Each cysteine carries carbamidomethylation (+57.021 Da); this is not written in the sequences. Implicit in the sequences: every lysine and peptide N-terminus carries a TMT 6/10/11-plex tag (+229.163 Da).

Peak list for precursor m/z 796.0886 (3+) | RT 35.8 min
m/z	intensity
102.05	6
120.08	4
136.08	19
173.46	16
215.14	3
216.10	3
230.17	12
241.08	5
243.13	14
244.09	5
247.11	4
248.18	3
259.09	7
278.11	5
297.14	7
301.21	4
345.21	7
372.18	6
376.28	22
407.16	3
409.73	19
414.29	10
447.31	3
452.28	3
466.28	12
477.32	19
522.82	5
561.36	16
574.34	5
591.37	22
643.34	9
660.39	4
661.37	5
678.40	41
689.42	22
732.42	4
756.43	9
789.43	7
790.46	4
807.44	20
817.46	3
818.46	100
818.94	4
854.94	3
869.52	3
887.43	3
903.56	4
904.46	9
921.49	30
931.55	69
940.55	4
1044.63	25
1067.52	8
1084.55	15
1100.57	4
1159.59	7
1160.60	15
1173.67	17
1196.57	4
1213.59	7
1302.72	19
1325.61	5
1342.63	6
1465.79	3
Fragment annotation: y1 +K 376.28, y2 +T 477.32, y3 +N 591.37, y4 +S 678.40, y5 +E 807.44, y6 +N 921.49, y7 +Y 1084.55, y8 +E 1213.59, y9 +E 1342.63, b1 +A 301.21, b2 +L 414.29, b3 +F 561.36, b4 +Q 689.42, b5 +E 818.46, b6 +I 931.55, b7 +L 1044.63, b8 +E 1173.67, b9 +E 1302.72, b10 +Y 1465.79, y3-NH3 574.34, y4-H2O 660.39, y4-NH3 661.37, y5-H2O 789.43, y6-NH3 904.46, y7-NH3 1067.52, y8-NH3 1196.57, y9-NH3 1325.61, a5 790.46, internal EI-CO 215.14, internal NT 216.10, internal EE-H2O 241.08, internal EI 243.13, internal NE 244.09, internal EE 259.09, internal YN 278.11, internal LEE 372.18, internal EYN 407.16, imm. E 102.05, imm. F 120.08, imm. Y 136.08, intact tag 230.17
Interpretation: ALFQEILEEYNESNTK 99%
Formula: C101[13C]8H170N22[15N]2O35 | Matched intensity: 80% | Protein match: Dynein axonemal heavy chain 10 (DNAH10, Q8IVF4) | Species: Homo sapiens

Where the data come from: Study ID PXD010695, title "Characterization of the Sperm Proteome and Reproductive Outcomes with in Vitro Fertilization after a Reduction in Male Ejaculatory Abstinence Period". In terms of species, the sample is from Homo sapiens. Digestion enzyme: trypsin. Recorded with HCD fragmentation (instrument: Orbitrap Fusion).